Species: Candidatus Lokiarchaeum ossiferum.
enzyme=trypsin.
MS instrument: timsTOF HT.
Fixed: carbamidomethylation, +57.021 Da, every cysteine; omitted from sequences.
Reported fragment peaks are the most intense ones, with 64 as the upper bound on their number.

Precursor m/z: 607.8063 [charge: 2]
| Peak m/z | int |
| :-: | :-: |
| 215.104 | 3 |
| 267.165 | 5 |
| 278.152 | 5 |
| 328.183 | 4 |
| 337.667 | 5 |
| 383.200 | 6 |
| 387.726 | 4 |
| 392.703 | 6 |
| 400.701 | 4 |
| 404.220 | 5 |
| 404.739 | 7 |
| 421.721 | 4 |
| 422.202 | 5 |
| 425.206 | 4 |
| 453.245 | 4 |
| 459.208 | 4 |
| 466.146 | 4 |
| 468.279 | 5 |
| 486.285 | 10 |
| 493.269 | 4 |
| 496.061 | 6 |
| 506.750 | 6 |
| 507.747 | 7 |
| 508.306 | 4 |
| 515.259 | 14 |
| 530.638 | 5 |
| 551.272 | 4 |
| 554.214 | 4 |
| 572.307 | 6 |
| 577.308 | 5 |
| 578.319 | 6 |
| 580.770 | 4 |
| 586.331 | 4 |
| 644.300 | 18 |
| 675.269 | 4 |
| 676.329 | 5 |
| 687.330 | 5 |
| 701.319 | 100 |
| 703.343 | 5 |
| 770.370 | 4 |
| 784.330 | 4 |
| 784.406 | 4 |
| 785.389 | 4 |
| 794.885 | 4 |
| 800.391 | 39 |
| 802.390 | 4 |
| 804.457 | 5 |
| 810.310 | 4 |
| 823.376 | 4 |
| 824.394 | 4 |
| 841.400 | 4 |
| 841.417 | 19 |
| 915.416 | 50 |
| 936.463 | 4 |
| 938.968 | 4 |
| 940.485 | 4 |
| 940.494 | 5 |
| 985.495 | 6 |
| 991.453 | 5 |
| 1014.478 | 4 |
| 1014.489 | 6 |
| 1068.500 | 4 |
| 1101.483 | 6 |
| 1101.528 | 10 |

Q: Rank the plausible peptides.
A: LSVDVGEENPR, 99%

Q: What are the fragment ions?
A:
215.104 int VD
400.701 y7++
507.747 y9++
515.259 y4
551.272 y10++
644.300 y5
701.319 y6
800.391 y7
915.416 y8
1014.489 y9
1101.528 y10

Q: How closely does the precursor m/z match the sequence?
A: Calculated m/z: 607.8042; error: +3.4 ppm.

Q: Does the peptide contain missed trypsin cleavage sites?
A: None were missed.